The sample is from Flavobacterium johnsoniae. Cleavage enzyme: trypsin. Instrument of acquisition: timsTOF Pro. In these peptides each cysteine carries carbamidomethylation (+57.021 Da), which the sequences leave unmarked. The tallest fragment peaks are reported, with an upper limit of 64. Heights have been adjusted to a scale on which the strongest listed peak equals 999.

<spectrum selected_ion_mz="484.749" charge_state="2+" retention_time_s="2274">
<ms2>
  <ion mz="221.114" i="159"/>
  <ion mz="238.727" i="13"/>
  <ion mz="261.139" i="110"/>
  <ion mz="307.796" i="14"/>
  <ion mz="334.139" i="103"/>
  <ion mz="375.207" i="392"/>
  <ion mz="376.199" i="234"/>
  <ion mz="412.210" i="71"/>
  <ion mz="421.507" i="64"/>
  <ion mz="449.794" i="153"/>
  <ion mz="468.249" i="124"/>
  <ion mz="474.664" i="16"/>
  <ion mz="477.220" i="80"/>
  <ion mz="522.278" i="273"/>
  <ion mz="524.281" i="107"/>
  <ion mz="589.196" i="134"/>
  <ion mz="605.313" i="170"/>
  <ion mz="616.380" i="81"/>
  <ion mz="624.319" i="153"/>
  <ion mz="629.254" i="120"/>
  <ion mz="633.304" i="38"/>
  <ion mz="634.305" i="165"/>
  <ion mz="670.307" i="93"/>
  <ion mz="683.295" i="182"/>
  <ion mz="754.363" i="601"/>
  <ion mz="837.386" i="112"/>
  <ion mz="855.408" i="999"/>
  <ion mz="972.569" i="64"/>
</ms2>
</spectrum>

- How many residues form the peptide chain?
  It has 8 residues.

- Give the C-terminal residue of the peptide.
  K, that is, lysine.

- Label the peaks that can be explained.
  375.207 (y(3)), 477.220 (int(MTFP)), 522.278 (y(4)), 605.313 (y(5)-H2O), 754.363 (y(6)), 837.386 (y(7)-H2O), 855.408 (y(7))

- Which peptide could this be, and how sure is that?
  LTMTFPMK
Assignment confidence: 0.98

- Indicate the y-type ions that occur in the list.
  y3, y4, y6 and y7.